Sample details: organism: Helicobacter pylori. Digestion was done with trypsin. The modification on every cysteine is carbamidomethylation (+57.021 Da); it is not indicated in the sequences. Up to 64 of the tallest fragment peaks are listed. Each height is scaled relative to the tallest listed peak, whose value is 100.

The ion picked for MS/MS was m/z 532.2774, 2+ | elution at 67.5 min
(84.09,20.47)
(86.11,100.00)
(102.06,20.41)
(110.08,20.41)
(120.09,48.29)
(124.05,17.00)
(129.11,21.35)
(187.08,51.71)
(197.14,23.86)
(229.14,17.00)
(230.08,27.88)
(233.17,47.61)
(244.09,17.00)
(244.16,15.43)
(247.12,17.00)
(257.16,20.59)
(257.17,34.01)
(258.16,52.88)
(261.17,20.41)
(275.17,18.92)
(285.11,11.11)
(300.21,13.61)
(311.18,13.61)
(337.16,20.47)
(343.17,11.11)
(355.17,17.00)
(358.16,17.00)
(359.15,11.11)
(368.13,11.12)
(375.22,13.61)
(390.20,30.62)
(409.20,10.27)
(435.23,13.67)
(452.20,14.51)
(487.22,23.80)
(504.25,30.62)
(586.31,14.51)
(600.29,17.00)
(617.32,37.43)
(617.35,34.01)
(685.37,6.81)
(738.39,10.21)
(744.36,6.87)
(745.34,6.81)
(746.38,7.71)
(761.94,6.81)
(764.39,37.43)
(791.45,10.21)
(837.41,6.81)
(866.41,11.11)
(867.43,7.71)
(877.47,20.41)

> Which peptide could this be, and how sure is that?
GEIFINDQK
Confidence: 99%

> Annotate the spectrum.
617.32	y5
764.39	y6
390.20	y3
504.25	y4
487.22	y4-NH3
877.47	y7
275.17	y2
600.29	y5-NH3
746.38	y6-H2O

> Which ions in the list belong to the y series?
y2, y3, y4, y5, y6 and y7.

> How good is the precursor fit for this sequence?
Expected m/z 532.2746; deviation +5.3 ppm.

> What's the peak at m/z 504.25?
Peak m/z 504.25 -> y4: the last 4 residues (NDQK), charge 1+.

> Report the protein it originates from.
ABC transporter ATP-binding protein (HG562_02060, A0AAE7PEM3, Helicobacter pylori), residues 392 to 400; number of other genes with the same peptide: 33.